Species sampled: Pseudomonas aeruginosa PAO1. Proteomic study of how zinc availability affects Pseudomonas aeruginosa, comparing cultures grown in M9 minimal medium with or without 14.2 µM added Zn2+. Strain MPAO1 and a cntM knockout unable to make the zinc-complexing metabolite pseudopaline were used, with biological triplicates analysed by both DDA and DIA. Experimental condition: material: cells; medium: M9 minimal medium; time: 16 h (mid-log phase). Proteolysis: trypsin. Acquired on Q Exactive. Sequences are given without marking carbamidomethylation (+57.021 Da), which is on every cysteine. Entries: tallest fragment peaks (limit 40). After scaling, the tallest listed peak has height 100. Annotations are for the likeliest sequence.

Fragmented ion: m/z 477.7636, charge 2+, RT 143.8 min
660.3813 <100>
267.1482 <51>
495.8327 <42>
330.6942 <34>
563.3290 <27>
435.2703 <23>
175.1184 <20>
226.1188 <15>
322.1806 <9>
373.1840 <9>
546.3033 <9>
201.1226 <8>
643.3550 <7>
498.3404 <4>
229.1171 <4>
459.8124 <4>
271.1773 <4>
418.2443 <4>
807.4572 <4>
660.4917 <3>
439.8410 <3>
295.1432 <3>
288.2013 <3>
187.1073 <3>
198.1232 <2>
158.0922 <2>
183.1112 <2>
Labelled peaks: 175.1184: y1 +R, 288.2013: y2 +I, 435.2703: y3 +F, 563.3290: y4 +Q, 660.3813: y5 +P, 330.6942: y5++, 295.1432: b2 +FF, 158.0922: y1-NH3, 271.1773: y2-NH3, 418.2443: y3-NH3, 546.3033: y4-NH3, 643.3550: y5-NH3, 322.1806: y5-NH3++, 267.1482: a2, 198.1232: int PQ-CO, 226.1188: int PQ, 373.1840: int FPQ
Candidate sequences:
- FFPQFIR, probability 0.99
Modifications: none
Formula: C49H67N11O9
Calculated mass: 953.5123 Da
Mass error: +0.3 ppm
Share of listed intensity explained: 81%
Protein match: Cation/acetate symporter ActP (PA3234, Q9HZ06)
Position in protein: 532-538
Protein's organism: Pseudomonas aeruginosa
Stretches of unproven order: none